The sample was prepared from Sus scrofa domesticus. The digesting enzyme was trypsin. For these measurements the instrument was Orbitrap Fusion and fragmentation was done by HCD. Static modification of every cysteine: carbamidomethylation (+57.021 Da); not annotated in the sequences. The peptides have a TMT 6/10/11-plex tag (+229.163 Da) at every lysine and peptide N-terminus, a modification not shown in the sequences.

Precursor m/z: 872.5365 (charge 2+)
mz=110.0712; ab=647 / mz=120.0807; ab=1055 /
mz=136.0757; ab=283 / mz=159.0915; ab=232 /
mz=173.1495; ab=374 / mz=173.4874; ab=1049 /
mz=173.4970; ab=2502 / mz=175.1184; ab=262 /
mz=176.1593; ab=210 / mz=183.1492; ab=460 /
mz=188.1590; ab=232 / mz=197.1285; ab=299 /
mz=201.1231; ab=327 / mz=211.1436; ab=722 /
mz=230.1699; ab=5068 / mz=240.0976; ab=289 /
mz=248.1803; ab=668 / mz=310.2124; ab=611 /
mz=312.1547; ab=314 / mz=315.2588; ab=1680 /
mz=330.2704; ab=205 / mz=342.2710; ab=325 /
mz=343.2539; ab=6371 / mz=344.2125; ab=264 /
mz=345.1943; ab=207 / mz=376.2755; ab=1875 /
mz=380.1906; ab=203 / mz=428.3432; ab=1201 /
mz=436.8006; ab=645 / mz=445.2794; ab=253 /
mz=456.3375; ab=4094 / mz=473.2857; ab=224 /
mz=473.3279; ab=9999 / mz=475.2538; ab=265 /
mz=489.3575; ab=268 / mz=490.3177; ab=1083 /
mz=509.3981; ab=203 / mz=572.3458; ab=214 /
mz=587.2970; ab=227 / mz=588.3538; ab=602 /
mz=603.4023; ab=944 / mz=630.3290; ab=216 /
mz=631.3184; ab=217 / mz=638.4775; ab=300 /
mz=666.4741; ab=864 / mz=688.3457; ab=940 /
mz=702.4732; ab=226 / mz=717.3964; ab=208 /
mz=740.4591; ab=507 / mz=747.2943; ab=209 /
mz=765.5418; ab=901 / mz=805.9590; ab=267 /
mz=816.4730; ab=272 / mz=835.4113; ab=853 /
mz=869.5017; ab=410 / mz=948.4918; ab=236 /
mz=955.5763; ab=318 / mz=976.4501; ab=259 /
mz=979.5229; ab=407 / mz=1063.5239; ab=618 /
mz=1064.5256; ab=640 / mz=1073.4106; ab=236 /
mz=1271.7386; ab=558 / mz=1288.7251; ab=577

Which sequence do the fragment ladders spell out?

Neutral precursor mass: 1743.058 Da, from m/z 872.5365 at charge 2+.

y ions: C-terminus first, starting mass water plus a proton (19.018):
y1 376.2755: +357.2577 = K(+229.16)
y2 473.3279: +97.0524 = P
y3 588.3538: +115.0259 = D
y4 717.3964: +129.0426 = E
y6 979.5229: +262.1265 = a gap that fits V + Y (order open)
y? 1288.7251: +309.2022 = an unassigned stretch
Taking the last y ion from MH+ leaves 455.34 = possibly L/I + L/I, after taking off the terminal +229.16

The b-ion series, read from the N-terminus, with a start of 1.007 (one proton):
b1 343.2539: +342.2466 = L/I with the terminal +229.16
b2 456.3375: +113.0836 = L/I
b4 666.4741: +210.1366 = a gap that fits L/I + P (order open)
b5 765.5418: +99.0677 = V
b? 1271.7386: +506.1968 = an unassigned stretch
Mass difference, last b ion to MH+ minus H2O: 454.32 = a gap that fits K(+229.16) + P (order open)

Sequence with mass gaps: LL[210.1366 Da]V[262.1265 Da]EDPK. Any L could be I.

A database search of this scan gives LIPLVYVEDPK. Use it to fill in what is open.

210.1366 = PL (calculated 210.137)
262.1265 = YV (calculated 262.132)
The peptide's calculated mass is 1743.059 Da.

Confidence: 99%
Fragment assignments: 376.28 = y1 | 473.33 = y2 | 588.35 = y3 | 717.40 = y4 | 979.52 = y6 | 1288.73 = y9 | 343.25 = b1 | 456.34 = b2 | 666.47 = b4 | 765.54 = b5 | 1271.74 = b9 | 315.26 = a1 | 428.34 = a2 | 638.48 = a4 | 183.15 = int IP-28 | 211.14 = int IP | 310.21 = int PLV | 572.35 = int PLVYV | 136.08 = Y immonium | 230.17 = intact tag
Probably co-isolated: NENTFLDLTVQQIEHLNK, charge 3, m/z 872.15; its peaks: 490.32 = y2 | 587.30 = b3 | 603.40 = y3 | 688.35 = b4 | 740.46 = y4 | 835.41 = b5 | 869.50 = y5 | 948.49 = b6 | 1063.52 = b7